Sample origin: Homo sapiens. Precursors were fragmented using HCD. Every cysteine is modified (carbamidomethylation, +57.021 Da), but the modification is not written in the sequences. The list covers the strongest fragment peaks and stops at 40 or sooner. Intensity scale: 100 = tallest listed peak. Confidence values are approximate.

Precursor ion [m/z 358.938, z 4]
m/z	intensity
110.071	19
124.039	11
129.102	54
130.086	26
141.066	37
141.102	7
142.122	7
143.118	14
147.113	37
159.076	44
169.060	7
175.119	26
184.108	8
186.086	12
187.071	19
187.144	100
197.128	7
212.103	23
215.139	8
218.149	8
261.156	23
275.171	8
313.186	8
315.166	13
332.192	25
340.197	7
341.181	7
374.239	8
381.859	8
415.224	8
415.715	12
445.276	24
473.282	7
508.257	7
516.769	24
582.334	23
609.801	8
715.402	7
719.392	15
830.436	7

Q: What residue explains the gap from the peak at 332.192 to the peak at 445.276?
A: Gap of 113.084 observed, consistent with residue mass 113.084 for leucine or isoleucine (L/I).

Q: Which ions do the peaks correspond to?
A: 110.07 Imm-H | 129.10 y1-H2O | 130.09 y1-NH3 | 147.11 y1 | 159.08 internal GE-CO | 169.06 internal GE-H2O | 186.09 internal GQ | 187.07 internal GE | 187.14 a2 | 197.13 b2-H2O | 215.14 b2 | 218.15 y2 | 275.17 y3 | 315.17 y4-NH3 | 332.19 y4 | 415.72 y8-NH3^2 | 445.28 y5 | 508.26 y10-NH3^2 | 516.77 y10^2 | 582.33 y6 | 609.80 y12^2 | 719.39 y7

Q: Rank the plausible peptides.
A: TIGEGQQHHLGGAK [high]

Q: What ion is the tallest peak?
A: m/z 187.144, ion a2, the first 2 residues (TI), charge 1+, minus CO.